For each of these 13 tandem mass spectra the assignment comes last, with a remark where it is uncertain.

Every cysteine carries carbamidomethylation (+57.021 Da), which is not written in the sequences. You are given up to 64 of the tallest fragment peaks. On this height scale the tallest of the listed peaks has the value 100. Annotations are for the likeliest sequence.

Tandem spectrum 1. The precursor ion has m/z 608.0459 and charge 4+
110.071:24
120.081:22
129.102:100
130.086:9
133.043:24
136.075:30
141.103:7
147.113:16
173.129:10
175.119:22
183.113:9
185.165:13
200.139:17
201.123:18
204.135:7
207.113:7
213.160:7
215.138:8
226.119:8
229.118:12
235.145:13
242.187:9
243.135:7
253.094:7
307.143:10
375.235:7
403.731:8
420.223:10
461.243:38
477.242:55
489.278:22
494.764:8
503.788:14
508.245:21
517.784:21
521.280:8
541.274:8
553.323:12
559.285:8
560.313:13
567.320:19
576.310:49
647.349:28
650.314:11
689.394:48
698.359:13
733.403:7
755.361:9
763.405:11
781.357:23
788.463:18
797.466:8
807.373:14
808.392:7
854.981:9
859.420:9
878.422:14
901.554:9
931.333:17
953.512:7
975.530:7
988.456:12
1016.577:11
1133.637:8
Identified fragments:
m/z 175.119: y1 +R
m/z 375.235: y3 +VT
m/z 489.278: y4 +N
m/z 560.313: y5 +A
m/z 647.349: y6 +S
m/z 807.373: y7 +C
m/z 242.187: b2 +KI
m/z 755.361: b13^2
m/z 878.422: b7-H2O
m/z 120.081: imm(F)
m/z 133.043: imm(C(cam))
m/z 136.075: imm(Y)
Rank 1: KIPSFCYSPKDEGLCSANVTR
Estimated confidence: 90%
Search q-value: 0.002; Precursor neutral mass: 2428.154 Da; Order taken from the database: K1-I2, P3-G13, V19-T20

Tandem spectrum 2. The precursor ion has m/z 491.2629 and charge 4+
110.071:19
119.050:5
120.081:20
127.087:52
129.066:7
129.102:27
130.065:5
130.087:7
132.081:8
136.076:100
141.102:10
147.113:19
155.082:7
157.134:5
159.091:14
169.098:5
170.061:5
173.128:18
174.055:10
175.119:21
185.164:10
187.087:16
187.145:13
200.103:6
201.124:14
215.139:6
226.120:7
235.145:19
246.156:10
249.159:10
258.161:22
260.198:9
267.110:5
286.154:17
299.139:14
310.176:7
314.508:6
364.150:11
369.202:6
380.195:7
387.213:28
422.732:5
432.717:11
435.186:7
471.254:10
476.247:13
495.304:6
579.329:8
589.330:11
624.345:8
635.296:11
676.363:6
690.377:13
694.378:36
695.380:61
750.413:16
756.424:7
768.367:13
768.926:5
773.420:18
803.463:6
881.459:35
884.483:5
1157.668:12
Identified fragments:
m/z 175.119: y1 +R
m/z 246.156: y2 +A
m/z 476.247: y4 +TE
m/z 589.330: y5 +L
m/z 690.377: y6 +T
m/z 803.463: y7 +L
m/z 579.329: y10^2 +PEK
m/z 768.926: y13^2 +LEH
m/z 235.145: a2
m/z 380.195: internal LEH
m/z 110.071: imm(H)
m/z 136.076: imm(Y)
Rank 1: VYYLEHPEKLTLTEAR
Estimated confidence: 99%
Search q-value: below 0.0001; Precursor neutral mass: 1961.022 Da; Order taken from the database: V1-Y3, L4-H6, P7-K9, T13-E14

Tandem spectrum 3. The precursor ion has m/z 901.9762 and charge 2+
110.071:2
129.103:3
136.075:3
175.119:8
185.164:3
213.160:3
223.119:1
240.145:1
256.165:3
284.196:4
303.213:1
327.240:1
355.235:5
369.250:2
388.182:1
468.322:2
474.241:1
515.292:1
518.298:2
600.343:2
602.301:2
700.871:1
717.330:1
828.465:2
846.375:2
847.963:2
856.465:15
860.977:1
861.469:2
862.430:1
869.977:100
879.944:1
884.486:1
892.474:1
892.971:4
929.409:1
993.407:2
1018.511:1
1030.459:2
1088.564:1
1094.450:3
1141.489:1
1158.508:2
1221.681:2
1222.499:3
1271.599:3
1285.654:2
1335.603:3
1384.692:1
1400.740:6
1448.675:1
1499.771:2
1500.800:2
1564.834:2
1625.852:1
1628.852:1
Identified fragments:
m/z 175.119: y1 +R
m/z 518.298: y4 +LTE
m/z 862.430: y7 +NTE
m/z 1400.740: y12
m/z 700.871: y12^2
m/z 828.465: y14^2 +RV
m/z 1285.654: b11
m/z 1499.771: b13 +LT
m/z 1628.852: b14 +E
m/z 388.182: y3-NH3
m/z 240.145: b2-CH4SO
m/z 1564.834: b14-CH4SO
m/z 869.977: parent-CH4SO^2
m/z 892.971: parent-H2O^2
Rank 1: M[+15.9949]RVPSQLLNTELTER
Estimated confidence: 90%
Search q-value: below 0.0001; Precursor neutral mass: 1801.938 Da; Order taken from the database: R2-V3, P4-L8, N9-E11, L12-T13

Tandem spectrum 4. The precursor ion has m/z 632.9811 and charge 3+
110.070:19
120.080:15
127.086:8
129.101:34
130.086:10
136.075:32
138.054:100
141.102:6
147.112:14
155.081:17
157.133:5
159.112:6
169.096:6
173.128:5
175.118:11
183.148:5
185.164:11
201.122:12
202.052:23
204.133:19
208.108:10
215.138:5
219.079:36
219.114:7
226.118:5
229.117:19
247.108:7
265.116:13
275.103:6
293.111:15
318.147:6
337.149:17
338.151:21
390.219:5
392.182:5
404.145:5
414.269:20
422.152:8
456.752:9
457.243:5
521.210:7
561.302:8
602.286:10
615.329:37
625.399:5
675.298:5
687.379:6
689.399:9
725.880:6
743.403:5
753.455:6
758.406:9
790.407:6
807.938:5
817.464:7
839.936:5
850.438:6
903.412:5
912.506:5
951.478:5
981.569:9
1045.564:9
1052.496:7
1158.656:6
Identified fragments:
m/z 147.112: y1 +K
m/z 204.133: y2 +G
m/z 159.112: y3^2 +L
m/z 414.269: y4 +P
m/z 561.302: y5 +M[+15.9949]
m/z 689.399: y6 +K
m/z 817.464: y7 +Q
m/z 1045.564: y9 +DL
m/z 1158.656: y10 +I
m/z 725.880: y12^2 +YE
m/z 790.407: y13^2 +E
m/z 839.936: y14^2 +V
m/z 219.079: b2 +AM[+15.9949]
m/z 318.147: b3 +V
m/z 129.101: y1-H2O
m/z 130.086: y1-NH3
m/z 625.399: y6-CH4SO
m/z 753.455: y7-CH4SO
m/z 981.569: y9-CH4SO
m/z 758.406: y13-CH4SO^2
m/z 807.938: y14-CH4SO^2
m/z 155.081: b2-CH4SO
m/z 675.298: b6-CH4SO
m/z 903.412: b8-CH4SO
m/z 392.182: internal VEY
m/z 404.145: internal EYE-H2O
m/z 422.152: internal EYE
m/z 136.075: imm(Y)
Rank 1: AM[+15.9949]VEYEIDLQKM[+15.9949]PLGK
Estimated confidence: 90%
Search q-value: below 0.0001; Precursor neutral mass: 1895.921 Da; Order taken from the database: A1-M2, Y5-E6, D8-L9

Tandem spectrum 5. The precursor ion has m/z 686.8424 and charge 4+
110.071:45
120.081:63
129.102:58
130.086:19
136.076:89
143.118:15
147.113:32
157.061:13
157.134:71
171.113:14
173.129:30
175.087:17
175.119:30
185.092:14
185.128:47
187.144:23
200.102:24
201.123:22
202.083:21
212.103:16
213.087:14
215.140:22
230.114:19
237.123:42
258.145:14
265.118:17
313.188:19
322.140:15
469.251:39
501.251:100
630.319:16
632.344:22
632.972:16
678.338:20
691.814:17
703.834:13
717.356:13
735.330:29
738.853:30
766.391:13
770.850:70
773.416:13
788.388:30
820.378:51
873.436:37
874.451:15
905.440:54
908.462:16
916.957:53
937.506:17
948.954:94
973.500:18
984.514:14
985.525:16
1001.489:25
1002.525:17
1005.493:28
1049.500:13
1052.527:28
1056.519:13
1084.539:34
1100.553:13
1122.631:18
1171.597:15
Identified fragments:
m/z 175.119: y1 +R
m/z 1001.489: y9
m/z 501.251: y9^2
m/z 691.814: y12^2 +HED
m/z 735.330: y13^2 +S
m/z 770.850: y14^2 +A
m/z 820.378: y15^2 +V
m/z 905.440: y17^2 +GL
m/z 948.954: y18^2 +S
m/z 632.972: y18^3
m/z 1005.493: y19^2 +L
m/z 1084.539: y21^2 +GT
m/z 185.128: b2 +LA
m/z 313.188: b3 +Q
m/z 469.251: y5-H2O
m/z 1052.527: y10-CH4SO
m/z 738.853: y14-CH4SO^2
m/z 788.388: y15-CH4SO^2
m/z 873.436: y17-CH4SO^2
m/z 916.957: y18-CH4SO^2
m/z 973.500: y19-CH4SO^2
m/z 717.356: b7-H2O
m/z 157.134: a2
m/z 143.118: internal GL-CO
m/z 171.113: internal GL
m/z 173.129: internal LS-CO
m/z 185.092: internal DP-CO
m/z 187.144: internal TL-CO
m/z 200.102: internal AQ
m/z 201.123: internal LS
m/z 212.103: internal PN
m/z 213.087: internal DP
m/z 215.140: internal TL
m/z 230.114: internal QT
m/z 237.123: internal TY-CO
m/z 258.145: internal LSG
m/z 265.118: internal TY
m/z 322.140: internal TYG
m/z 110.071: imm(H)
m/z 136.076: imm(Y)
Rank 1: LAQTYGTLSGLVASHEDPNRM[+15.9949]TGGPR
Estimated confidence: 90%
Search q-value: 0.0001; Precursor neutral mass: 2743.340 Da; Order taken from the database: L1-A2, T4-Y5, G6-T7, G10-L11, H15-D17, P18-P25

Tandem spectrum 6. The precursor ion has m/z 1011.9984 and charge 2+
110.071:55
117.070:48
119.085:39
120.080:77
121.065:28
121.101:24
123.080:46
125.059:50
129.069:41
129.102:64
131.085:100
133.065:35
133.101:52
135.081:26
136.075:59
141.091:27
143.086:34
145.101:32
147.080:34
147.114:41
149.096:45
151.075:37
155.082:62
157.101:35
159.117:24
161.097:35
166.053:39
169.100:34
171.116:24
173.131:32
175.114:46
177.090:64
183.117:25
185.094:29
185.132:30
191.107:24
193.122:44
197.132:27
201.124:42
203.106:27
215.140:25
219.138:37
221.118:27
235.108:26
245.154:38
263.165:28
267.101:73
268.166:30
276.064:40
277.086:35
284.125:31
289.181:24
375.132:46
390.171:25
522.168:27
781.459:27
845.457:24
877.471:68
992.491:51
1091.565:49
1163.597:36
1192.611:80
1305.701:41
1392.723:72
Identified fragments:
m/z 166.053: y1 +M[+15.9949]
m/z 267.101: y2 +T
m/z 185.132: b2 +AL
Rank 1: ALKNNSNDIVNAIM[+15.9949]ELTM[+15.9949]
Estimated confidence: 60%
Precursor neutral mass: 2021.982 Da

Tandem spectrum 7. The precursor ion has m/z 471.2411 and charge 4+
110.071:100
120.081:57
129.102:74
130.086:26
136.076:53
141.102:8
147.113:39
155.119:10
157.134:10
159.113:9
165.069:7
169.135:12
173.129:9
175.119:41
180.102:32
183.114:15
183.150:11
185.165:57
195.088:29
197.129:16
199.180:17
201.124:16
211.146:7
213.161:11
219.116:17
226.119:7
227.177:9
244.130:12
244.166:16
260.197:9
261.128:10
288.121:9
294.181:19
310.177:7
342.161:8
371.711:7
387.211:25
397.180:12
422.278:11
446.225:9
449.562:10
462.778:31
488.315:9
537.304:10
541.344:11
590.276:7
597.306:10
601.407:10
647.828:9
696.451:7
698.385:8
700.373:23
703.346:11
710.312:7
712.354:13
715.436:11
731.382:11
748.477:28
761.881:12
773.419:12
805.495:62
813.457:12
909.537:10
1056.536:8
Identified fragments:
m/z 147.113: y1 +K
m/z 294.181: y2 +F
m/z 422.278: y3 +K
m/z 537.304: y4 +D
m/z 700.373: y5 +Y
m/z 813.457: y6 +I
m/z 1056.536: y8 +NE
m/z 597.306: y9^2 +H
m/z 647.828: y10^2 +T
m/z 712.354: y11^2 +E
m/z 761.881: y12^2 +V
m/z 213.161: b2 +VL
m/z 129.102: y1-H2O
m/z 130.086: y1-NH3
m/z 703.346: y11-H2O^2
m/z 185.165: a2
m/z 244.130: internal DK
m/z 261.128: internal LM[+15.9949]
m/z 110.071: imm(H)
m/z 120.081: imm(F)
m/z 136.076: imm(Y)
Rank 1: VLM[+15.9949]VETHNEIYDKFK
Estimated confidence: 99%
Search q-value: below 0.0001; Precursor neutral mass: 1880.935 Da; Order taken from the database: V1-L2, N8-E9

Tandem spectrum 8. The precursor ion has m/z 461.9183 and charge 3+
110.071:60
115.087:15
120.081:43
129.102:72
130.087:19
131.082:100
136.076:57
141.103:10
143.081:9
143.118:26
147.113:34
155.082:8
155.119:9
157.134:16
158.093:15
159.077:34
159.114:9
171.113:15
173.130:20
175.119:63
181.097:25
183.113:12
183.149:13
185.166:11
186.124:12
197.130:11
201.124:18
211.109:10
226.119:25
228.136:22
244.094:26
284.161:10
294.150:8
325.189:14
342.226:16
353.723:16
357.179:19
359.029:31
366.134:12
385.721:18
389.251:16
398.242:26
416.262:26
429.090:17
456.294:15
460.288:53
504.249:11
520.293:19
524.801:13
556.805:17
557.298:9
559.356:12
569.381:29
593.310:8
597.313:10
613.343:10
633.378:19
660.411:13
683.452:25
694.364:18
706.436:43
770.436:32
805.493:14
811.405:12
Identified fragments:
m/z 175.119: y1 +R
m/z 520.293: y4 +VVM[+15.9949]
m/z 633.378: y5 +L
m/z 770.436: y6 +H
m/z 385.721: y6^2
m/z 556.805: y9^2 +NEV
m/z 613.343: y10^2 +L
m/z 159.077: b2 +SA
m/z 158.093: y1-NH3
m/z 456.294: y4-CH4SO
m/z 569.381: y5-CH4SO
m/z 706.436: y6-CH4SO
m/z 353.723: y6-CH4SO^2
m/z 524.801: y9-CH4SO^2
m/z 131.082: a2
m/z 357.179: internal LNE
m/z 110.071: imm(H)
Rank 1: SALNEVHLVVM[+15.9949]R
Estimated confidence: 99%
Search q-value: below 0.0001; Precursor neutral mass: 1382.733 Da; Order taken from the database: S1-A2, N4-V6, V9-M11

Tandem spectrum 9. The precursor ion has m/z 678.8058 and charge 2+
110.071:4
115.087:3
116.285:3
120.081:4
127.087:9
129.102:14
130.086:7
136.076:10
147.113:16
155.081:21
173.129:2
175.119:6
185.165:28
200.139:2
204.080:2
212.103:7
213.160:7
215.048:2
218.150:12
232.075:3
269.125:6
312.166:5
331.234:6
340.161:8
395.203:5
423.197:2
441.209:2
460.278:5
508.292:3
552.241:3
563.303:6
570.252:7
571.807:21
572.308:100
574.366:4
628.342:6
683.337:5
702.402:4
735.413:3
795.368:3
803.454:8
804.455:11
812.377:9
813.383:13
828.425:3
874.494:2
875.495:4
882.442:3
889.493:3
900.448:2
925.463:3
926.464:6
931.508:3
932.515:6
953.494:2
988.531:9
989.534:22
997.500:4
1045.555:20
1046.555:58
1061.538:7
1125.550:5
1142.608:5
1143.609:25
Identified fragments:
m/z 175.119: y1 +R
m/z 395.203: y3 +GY
m/z 508.292: y4 +L
m/z 735.413: y6 +NL
m/z 882.442: y7 +M[+15.9949]
m/z 953.494: y8 +A
m/z 1125.550: y10 +GD
m/z 232.075: b2 +AC
m/z 889.493: y8-CH4SO
m/z 1061.538: y10-CH4SO
m/z 204.080: a2
m/z 136.076: imm(Y)
Rank 1: ACGDAM[+15.9949]NLLGYR
Estimated confidence: 90%
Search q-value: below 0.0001; Precursor neutral mass: 1355.597 Da; Order taken from the database: A1-C2, G3-D4, N7-L8, G10-Y11

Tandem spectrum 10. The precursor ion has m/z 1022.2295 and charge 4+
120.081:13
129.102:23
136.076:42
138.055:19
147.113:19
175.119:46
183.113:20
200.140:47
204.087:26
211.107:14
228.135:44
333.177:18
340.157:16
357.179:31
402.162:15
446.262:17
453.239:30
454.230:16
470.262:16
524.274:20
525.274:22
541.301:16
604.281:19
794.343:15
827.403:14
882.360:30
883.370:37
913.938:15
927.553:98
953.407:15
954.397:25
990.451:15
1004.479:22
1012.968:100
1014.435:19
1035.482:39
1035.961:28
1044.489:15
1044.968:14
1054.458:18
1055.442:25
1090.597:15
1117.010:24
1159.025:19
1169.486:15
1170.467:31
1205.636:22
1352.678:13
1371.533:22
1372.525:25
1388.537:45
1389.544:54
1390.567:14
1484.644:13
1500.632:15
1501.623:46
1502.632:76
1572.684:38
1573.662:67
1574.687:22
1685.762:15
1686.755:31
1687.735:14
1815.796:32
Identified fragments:
m/z 147.113: y1 +K
m/z 333.177: y3 +GE
m/z 446.262: y4 +L
m/z 927.553: y9
m/z 1205.636: y11 +DY
m/z 1352.678: y12 +M[+15.9949]
m/z 228.135: b3 +LGG
m/z 913.938: b17^2
m/z 1035.482: b19^2 +NE
m/z 1117.010: b20^2 +Y
m/z 129.102: y1-H2O
m/z 1159.025: b21-NH3^2
m/z 200.140: a3
m/z 357.179: internal LNE
m/z 136.076: imm(Y)
Rank 1: LGGLVQPHDGQCHLNEANEYTASNQM[+15.9949]DYPSLALLGEK
Estimated confidence: 90%
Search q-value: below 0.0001; Precursor neutral mass: 4084.889 Da; Order taken from the database: L1-G3, L4-A17, N18-E19, T21-Q25, D27-Y28, P29-L33, G35-E36

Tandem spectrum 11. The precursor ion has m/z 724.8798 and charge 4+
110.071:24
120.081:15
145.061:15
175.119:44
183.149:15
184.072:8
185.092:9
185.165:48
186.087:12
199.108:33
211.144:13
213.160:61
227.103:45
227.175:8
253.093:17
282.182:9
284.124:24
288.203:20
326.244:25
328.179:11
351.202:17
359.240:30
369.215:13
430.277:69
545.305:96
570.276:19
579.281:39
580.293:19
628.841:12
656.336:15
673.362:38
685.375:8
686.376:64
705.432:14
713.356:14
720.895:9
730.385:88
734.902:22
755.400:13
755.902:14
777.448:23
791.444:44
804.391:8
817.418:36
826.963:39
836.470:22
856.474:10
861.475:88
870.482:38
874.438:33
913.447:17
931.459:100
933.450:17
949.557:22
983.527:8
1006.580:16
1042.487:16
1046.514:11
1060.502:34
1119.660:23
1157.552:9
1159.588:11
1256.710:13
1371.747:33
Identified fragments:
m/z 175.119: y1 +R
m/z 288.203: y2 +L
m/z 359.240: y3 +A
m/z 430.277: y4 +A
m/z 545.305: y5 +D
m/z 673.362: y6 +Q
m/z 730.385: y7 +G
m/z 817.418: y8 +S
m/z 874.438: y9 +G
m/z 931.459: y10 +G
m/z 1060.502: y11 +E
m/z 1157.552: y12 +P
m/z 579.281: y12^2
m/z 213.160: b2 +VL
m/z 326.244: b3 +I
m/z 705.432: b6 +LEH
m/z 836.470: b7 +M
m/z 949.557: b8 +I
m/z 1006.580: b9 +G
m/z 1119.660: b10 +I
m/z 1256.710: b11 +H
m/z 1371.747: b12 +D
m/z 686.376: b12^2
m/z 734.902: b13^2 +P
m/z 791.444: b14^2 +L
m/z 826.963: b15^2 +A
m/z 870.482: b16^2 +S
m/z 983.527: b18^2 +PE
m/z 656.336: y6-NH3
m/z 328.179: y6-H2O^2
m/z 713.356: y7-NH3
m/z 913.447: y10-H2O
m/z 1042.487: y11-H2O
m/z 570.276: y12-H2O^2
m/z 861.475: b16-H2O^2
m/z 185.165: a2
m/z 145.061: internal GS
m/z 183.149: internal PL-CO
m/z 185.092: internal SP
m/z 186.087: internal GQ
m/z 199.108: internal PE-CO
m/z 211.144: internal PL
m/z 227.103: internal PE
m/z 227.175: internal LI
m/z 253.093: internal HD
m/z 282.182: internal PLA
m/z 284.124: internal PEG
m/z 369.215: internal PLAS
m/z 110.071: imm(H)
Rank 1: VLILEHMIGIHDPLASPEGGSGQDAALR
Estimated confidence: 99%
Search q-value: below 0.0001; Precursor neutral mass: 2895.490 Da; Order taken from the database: V1-L2, L4-H6

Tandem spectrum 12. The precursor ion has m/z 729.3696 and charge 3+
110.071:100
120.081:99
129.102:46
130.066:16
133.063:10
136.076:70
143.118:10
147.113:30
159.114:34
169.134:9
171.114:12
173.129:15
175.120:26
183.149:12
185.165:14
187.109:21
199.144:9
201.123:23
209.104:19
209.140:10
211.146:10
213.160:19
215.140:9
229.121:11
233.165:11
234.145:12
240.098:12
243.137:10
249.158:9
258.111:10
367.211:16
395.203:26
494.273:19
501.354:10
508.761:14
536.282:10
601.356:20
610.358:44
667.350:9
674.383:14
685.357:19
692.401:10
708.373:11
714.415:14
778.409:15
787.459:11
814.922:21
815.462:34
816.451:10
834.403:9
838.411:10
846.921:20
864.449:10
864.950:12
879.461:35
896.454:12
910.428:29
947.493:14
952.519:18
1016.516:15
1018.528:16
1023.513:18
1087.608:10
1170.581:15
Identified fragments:
m/z 175.120: y1 +R
m/z 536.282: y4 +TLM[+15.9949]
m/z 778.409: y6 +IE
m/z 879.461: y7 +T
m/z 1016.516: y8 +H
m/z 508.761: y8^2
m/z 846.921: y14^2
m/z 896.454: y15^2 +V
m/z 187.109: b2 +SV
m/z 395.203: b4 +AH
m/z 494.273: b5 +V
m/z 910.428: b9
m/z 1023.513: b10 +L
m/z 1170.581: b11 +F
m/z 714.415: y6-CH4SO
m/z 815.462: y7-CH4SO
m/z 952.519: y8-CH4SO
m/z 814.922: y14-CH4SO^2
m/z 838.411: y14-NH3^2
m/z 864.449: y15-CH4SO^2
m/z 159.114: a2
m/z 367.211: a4
m/z 143.118: internal VA-CO
m/z 171.114: internal VA
m/z 173.129: internal VT-CO
m/z 201.123: internal VT
m/z 209.104: internal AH
m/z 215.140: internal TI
m/z 243.137: internal IE
m/z 110.071: imm(H)
m/z 120.081: imm(F)
m/z 864.950: y15-CH4SO^2 13C
Rank 1: SVAHVTEADLFHTIETLM[+15.9949]R
Estimated confidence: 99%
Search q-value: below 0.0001; Precursor neutral mass: 2185.087 Da; Order taken from the database: S1-V2, A3-H4, T6-D9, I14-E15, T16-M18

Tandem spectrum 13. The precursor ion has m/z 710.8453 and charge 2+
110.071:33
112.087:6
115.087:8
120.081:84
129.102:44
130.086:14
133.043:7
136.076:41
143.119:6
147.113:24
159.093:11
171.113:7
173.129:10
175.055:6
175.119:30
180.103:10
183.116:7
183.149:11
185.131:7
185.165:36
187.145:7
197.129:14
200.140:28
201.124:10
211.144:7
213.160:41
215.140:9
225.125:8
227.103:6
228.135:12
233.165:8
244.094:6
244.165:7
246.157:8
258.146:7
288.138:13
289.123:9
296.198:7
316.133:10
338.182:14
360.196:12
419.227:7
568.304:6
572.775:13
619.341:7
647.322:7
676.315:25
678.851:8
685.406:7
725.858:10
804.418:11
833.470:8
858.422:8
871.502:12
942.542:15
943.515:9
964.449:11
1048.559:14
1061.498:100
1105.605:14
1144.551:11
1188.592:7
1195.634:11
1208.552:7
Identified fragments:
m/z 175.119: y1 +R
m/z 246.157: y2 +A
m/z 804.418: y6
m/z 964.449: y7 +C
m/z 1061.498: y8 +P
m/z 213.160: b2 +VI
m/z 360.196: b3 +M[+15.9949]
m/z 296.198: b3-CH4SO
m/z 185.165: a2
m/z 678.851: parent-CH4SO^2
m/z 112.087: imm(R-NH3)
m/z 133.043: imm(C(cam))
m/z 159.093: imm(W)
Rank 1: VIM[+15.9949]PCSWWVAR
Estimated confidence: 99%
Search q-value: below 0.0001; Precursor neutral mass: 1419.676 Da; Order taken from the database: V1-I2, S6-V9

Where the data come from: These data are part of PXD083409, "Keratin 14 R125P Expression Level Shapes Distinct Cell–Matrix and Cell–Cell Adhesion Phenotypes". Species: Homo sapiens. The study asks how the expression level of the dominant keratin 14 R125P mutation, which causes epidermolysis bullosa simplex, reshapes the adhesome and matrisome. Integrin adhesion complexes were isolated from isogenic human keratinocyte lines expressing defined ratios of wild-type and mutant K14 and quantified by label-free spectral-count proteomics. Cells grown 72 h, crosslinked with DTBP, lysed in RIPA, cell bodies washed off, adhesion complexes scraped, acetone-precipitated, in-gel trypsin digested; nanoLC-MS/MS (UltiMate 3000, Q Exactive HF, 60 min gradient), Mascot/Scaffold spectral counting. Sample conditions: material: integrin adhesion complexes from keratinocytes; time: 72 h culture; extract: DTBP-crosslinked integrin adhesion complex isolation, in-gel trypsin digestion. Digest: trypsin. The instrument in this experiment was Q Exactive HF.